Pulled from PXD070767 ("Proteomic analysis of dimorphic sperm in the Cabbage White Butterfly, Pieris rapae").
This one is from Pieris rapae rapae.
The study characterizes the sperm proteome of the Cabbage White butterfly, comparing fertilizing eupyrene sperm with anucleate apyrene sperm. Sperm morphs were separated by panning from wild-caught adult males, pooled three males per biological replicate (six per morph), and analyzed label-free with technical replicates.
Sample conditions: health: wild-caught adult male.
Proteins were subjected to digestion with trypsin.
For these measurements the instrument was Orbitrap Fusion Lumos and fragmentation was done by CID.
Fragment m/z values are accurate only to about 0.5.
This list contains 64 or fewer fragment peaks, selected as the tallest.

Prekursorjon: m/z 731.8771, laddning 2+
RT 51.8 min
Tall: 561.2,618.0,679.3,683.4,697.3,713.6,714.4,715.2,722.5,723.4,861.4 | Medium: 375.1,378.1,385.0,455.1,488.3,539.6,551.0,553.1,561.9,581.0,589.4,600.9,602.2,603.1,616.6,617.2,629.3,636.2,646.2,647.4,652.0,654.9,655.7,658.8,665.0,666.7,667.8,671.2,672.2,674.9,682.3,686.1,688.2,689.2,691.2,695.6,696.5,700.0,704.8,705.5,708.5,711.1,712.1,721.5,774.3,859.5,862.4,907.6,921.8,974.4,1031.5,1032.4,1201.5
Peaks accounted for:
* 375.1 = y(3) +ISR
* 488.3 = y(4) +L
* 589.4 = y(5) +T
* 646.2 = y(6) +G
* 774.3 = y(7) +Q
* 861.4 = y(8) +S
* 974.4 = y(9) +L
* 1031.5 = y(10) +G
* 602.2 = b(6)
* 1201.5 = b(12)
* 629.3 = y(6)-NH3
* 671.2 = b(7)-H2O
* 722.5 = precursor-H2O++
Plausible peptides: {"TENSGLSQGTLISR": "99%"}
Modified residues: none; Calculated mass: 1461.7423 Da; Intensity explained: 16%; Backbone bonds with an ion: 9 of 13; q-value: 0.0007; Precursor neutral mass: 1461.740 Da